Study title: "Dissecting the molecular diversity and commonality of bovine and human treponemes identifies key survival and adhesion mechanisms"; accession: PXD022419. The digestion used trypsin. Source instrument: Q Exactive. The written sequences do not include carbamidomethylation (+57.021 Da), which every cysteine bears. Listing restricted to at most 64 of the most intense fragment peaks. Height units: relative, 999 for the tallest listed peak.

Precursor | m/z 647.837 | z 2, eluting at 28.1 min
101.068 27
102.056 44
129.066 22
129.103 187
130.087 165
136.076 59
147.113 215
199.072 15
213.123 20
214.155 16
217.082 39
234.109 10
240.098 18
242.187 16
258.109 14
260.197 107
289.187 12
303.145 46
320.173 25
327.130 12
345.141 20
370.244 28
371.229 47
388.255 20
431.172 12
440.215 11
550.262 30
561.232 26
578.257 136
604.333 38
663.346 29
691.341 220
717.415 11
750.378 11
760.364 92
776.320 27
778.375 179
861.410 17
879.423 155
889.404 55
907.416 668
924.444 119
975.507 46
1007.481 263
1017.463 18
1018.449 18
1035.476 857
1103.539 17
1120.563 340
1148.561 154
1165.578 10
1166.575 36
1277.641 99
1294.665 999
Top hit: YREEISEQIK, firm, 99%
Molecular formula: C56H91N15O20
Share of listed intensity explained: 92%
Bonds covered: 7 of 9
Protein match: Formate acetyltransferase (pflB, A0AAE6IX37)
Residues: 211-220
Fragment annotation: 102.056: immonium E, 129.103: y1-H2O, 130.087: y1-NH3, 136.076: immonium Y, 147.113: y1, 199.072: int SE-H2O, 217.082: int SE, 240.098: int EQ-H2O, 242.187: y2-H2O, 258.109: int EQ, 260.197: y2, 303.145: b2-NH3, 320.173: b2, 327.130: int SEQ-H2O, 345.141: int SEQ, 370.244: y3-H2O, 371.229: y3-NH3, 388.255: y3, 550.262: a4, 561.232: b4-NH3, 578.257: b4, 604.333: y5, 663.346: a5, 691.341: b5, 717.415: y6, 750.378: a6, 760.364: b6-H2O, 778.375: b6, 879.423: a7, 889.404: b7-H2O, 907.416: b7, 975.507: y8, 1007.481: a8, 1017.463: b8-H2O, 1018.449: b8-NH3, 1035.476: b8, 1120.563: a9, 1148.561: b9, 1294.665: precursor